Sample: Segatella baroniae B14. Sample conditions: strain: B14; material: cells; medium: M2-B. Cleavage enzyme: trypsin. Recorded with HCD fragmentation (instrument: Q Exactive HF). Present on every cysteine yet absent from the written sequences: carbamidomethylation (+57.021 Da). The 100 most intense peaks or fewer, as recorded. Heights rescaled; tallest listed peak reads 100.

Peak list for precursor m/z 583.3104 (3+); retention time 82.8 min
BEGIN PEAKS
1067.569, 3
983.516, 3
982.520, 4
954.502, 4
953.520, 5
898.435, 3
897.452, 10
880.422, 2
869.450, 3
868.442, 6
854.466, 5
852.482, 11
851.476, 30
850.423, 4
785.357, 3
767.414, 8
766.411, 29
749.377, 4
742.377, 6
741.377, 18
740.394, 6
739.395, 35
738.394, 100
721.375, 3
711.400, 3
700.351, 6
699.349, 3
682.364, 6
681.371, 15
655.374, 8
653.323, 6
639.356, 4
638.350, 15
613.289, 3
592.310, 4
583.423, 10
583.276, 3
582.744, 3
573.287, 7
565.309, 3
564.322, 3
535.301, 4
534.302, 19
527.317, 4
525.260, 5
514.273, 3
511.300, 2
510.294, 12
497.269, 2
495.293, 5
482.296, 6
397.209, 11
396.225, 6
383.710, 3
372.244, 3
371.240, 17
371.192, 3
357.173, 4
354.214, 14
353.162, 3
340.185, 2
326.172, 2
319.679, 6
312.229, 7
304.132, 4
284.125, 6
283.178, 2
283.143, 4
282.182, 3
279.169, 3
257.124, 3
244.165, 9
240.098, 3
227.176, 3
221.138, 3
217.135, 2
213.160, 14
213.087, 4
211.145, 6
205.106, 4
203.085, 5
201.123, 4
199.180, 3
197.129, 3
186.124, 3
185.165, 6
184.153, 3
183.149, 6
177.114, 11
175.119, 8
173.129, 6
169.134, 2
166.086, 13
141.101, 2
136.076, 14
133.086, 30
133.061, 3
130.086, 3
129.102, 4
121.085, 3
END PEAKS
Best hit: LPDAIQQMIGFYPVR (very high)
Modified residues: none
Calculated mass: 1746.9127 Da
Precursor mass error: -1.9 ppm
Cleavages seen: 12 of 14
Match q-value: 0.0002
Source protein: Outer membrane protein beta-barrel domain-containing protein (PBR_2786, D8DZ73)
Position in protein: 56-70
Precursor neutral mass: 1746.909 Da
Identified fragments: 136.076 -> imm. Y, 169.134 -> int. PV-CO, 175.119 -> y1, 183.149 -> a2, 186.124 -> y3++, 197.129 -> int. PV, 211.145 -> b2, 213.087 -> int. PD, 257.124 -> int. QQ, 284.125 -> int. PDA, 326.172 -> b3, 354.214 -> y3-NH3, 371.240 -> y3, 372.244 -> y3 isotope, 397.209 -> b4, 482.296 -> a5, 510.294 -> b5, 511.300 -> b5 isotope, 534.302 -> y4, 535.301 -> y4 isotope, 638.350 -> b6, 639.356 -> b6 isotope, 653.323 -> int. PDAIQQ, 681.371 -> y5, 721.375 -> y6-NH3, 738.394 -> y6, 739.395 -> y6 isotope, 740.394 -> y6 2nd isotope, 749.377 -> b7-NH3, 766.411 -> b7, 767.414 -> b7 isotope, 851.476 -> y7, 852.482 -> y7 isotope, 869.450 -> a8, 880.422 -> b8-NH3, 897.452 -> b8, 982.520 -> y8, 983.516 -> y8 isotope, 1067.569 -> b10